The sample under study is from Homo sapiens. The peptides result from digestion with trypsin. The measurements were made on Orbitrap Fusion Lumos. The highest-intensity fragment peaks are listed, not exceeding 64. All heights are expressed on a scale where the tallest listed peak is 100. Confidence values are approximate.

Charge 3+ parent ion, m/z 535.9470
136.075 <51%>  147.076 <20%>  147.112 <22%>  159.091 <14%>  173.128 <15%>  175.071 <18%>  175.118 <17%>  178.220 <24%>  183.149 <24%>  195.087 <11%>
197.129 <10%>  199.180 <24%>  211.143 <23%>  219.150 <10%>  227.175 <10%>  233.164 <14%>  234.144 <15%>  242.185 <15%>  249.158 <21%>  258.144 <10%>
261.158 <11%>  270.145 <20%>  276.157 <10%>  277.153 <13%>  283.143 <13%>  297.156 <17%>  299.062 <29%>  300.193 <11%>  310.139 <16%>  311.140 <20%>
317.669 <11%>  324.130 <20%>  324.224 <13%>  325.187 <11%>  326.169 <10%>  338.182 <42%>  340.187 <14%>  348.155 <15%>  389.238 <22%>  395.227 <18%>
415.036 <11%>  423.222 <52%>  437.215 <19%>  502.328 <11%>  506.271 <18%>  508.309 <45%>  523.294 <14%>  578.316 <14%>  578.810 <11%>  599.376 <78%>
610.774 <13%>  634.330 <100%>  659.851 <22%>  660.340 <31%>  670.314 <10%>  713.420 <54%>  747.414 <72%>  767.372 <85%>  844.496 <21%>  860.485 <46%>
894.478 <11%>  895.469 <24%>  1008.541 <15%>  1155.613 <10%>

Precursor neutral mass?
The value is 1604.819 Da, the product of (m/z − 1.00728) and 3.

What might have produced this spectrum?
- SSLYFLKPSYWSK, probability 99%

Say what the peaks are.
767.372 [y6]; 136.075 [imm. Y]; 895.469 [y7]; 659.851 [y10 2+]; 147.112 [y1]; 270.145 [b3-H2O]; 147.076 [a2]; 175.071 [b2]; 234.144 [y2]; 1008.541 [y8]; 348.155 [PSY internal]; 578.316 [y9 2+]; 159.091 [imm. W]; 283.143 [y4-H2O 2+]; 670.314 [y5]; 1155.613 [y9]
Likely interfering peptide: SLHPAQIFNPLLEK, charge 3, m/z 536.30; its peaks: 276.157 [y2]; 338.182 [b3]; 389.238 [y3]; 506.271 [b5]; 599.376 [y5]; 634.330 [b6]; 713.420 [y6]; 747.414 [b7]; 860.485 [y7]; 894.478 [b8]